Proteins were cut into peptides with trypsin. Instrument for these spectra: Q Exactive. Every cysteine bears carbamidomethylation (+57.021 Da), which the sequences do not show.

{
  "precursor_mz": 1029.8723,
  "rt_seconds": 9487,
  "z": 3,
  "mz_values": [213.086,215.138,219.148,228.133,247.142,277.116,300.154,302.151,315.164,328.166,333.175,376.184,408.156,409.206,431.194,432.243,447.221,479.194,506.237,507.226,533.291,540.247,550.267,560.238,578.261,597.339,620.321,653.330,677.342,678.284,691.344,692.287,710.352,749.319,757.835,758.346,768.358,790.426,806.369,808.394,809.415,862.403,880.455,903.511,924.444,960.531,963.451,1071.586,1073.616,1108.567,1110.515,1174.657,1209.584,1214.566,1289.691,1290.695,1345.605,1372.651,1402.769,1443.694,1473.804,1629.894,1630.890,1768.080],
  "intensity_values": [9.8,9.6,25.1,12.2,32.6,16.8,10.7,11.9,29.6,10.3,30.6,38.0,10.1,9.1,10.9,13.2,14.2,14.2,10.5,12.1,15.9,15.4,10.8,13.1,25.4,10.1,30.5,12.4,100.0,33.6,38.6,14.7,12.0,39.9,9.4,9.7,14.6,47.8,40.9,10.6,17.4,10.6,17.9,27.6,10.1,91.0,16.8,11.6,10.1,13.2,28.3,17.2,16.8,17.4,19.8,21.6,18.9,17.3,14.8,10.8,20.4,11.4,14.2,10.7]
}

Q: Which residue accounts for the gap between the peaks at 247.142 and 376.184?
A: Spacing 129.042 -> glutamate (E), residue mass 129.043.

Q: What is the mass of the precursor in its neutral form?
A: Neutral mass = 3 × (m/z − 1.00728) = 3086.595 Da.

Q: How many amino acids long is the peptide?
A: Its length is 30 residues.

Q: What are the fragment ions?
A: y3 at 333.18, y4 at 432.24, y5 at 533.29, y6 at 620.32, y7 at 677.34, y8 at 790.43, y9 at 903.51, y10 at 960.53, y11 at 1073.62, y12 at 1174.66, y13 at 1289.69, y14 at 1402.77, y15 at 1473.80, y17 at 1629.89, b2 at 247.14, b3 at 376.18, b4 at 507.23, b5 at 578.26, b6 at 691.34, b7 at 806.37, b11 at 1214.57, b12 at 1345.61, y3-H2O at 315.16, y6-NH3^2 at 302.15, a2 at 219.15, a5 at 550.27, internal-DP at 213.09, internal-TL at 215.14, internal-GVA at 228.13, internal-FE at 277.12, internal-ALD at 300.15, internal-PVM at 328.17, internal-FEM at 408.16, internal-PDPV at 409.21, internal-MALD at 431.19, internal-FEMA at 479.19, internal-PDPVM at 540.25, internal-PVMIGV at 597.34, internal-PDPVMI at 653.33, y13 isotope at 1290.70, y17 isotope at 1630.89

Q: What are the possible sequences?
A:
* VFEMALDPDPVMIGVALDTLGLLGSTVEGK [99%]

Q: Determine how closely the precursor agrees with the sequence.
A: The theoretical m/z is 1029.8713, which gives an error of +1.0 ppm.

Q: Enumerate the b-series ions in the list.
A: b2, b3, b4, b5, b6, b7, b11 and b12.

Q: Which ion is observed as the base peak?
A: mz=677.342; ion=y7; description=the last 7 residues (GSTVEGK), charge 1+